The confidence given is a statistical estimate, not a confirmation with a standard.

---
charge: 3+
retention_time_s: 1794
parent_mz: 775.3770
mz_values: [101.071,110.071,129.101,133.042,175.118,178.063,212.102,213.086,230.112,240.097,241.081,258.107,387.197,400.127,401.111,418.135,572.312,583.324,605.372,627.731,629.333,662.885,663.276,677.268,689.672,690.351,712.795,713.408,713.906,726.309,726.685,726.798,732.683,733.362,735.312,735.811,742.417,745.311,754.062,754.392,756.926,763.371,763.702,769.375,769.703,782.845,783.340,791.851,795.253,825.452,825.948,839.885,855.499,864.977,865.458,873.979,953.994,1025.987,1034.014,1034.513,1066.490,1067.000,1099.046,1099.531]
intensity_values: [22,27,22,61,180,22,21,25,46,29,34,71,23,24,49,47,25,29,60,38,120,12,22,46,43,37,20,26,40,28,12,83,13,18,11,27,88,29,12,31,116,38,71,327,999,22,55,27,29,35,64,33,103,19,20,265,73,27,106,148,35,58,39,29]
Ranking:
- QEC[+57.0215]C[+57.0215]PHSTDRVVLIGGKPDR | secure
Formula: C95H158N32O32S2
Monoisotopic mass: 2323.1161 Da
Precursor error: -3.0 ppm
Protein: Heterogeneous nuclear ribonucleoprotein K (HNRNPK, P61978)
Position in protein: 182-201
Organism: Homo sapiens
Neutral mass: 2323.109 Da
Order taken from the database: Q1-E2, R10-V12, G16-K17, P18-D19
Fragment assignments: y1 at 175.118, y3 at 387.197, y5 at 572.312, y6 at 629.333, y7 at 742.417, y8 at 855.499, y11²⁺ at 605.372, y12²⁺ at 662.885, y13²⁺ at 713.408, y14²⁺ at 756.926, y15²⁺ at 825.452, y16²⁺ at 873.979, y17²⁺ at 953.994, y18²⁺ at 1034.014, y18³⁺ at 689.672, b2 at 258.107, b3 at 418.135, b12²⁺ at 735.312, b13²⁺ at 791.851, y16-H2O²⁺ at 864.977, y16-NH3²⁺ at 865.458, b2-H2O at 240.097, b2-NH3 at 241.081, b3-H2O at 400.127, b3-NH3 at 401.111, b6-NH3 at 795.253, b10-NH3²⁺ at 627.731, b11-NH3²⁺ at 677.268, b12-H2O²⁺ at 726.309, b12-NH3²⁺ at 726.798, b13-H2O²⁺ at 782.845, b13-NH3²⁺ at 783.340, b14-NH3²⁺ at 839.885, b19-H2O²⁺ at 1066.490, b19-NH3²⁺ at 1067.000, a1 at 101.071, a2 at 230.112, precursor-H2O³⁺ at 769.375, precursor-NH3³⁺ at 769.703, internal PD at 213.086, imm. H at 110.071, imm. C(cam) at 133.042, y13²⁺ M+1 at 713.906, y15²⁺ M+1 at 825.948, y18²⁺ M+1 at 1034.513

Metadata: Sample species: Homo sapiens. The sample: extract: whole proteome; method: triplex SILAC (light/medium/heavy), basic reversed-phase fractionation, Q Exactive; silac mix: light lenalidomide 1 uM, medium lenalidomide 10 uM, heavy DMSO; fraction: 21. The fragments were produced by HCD.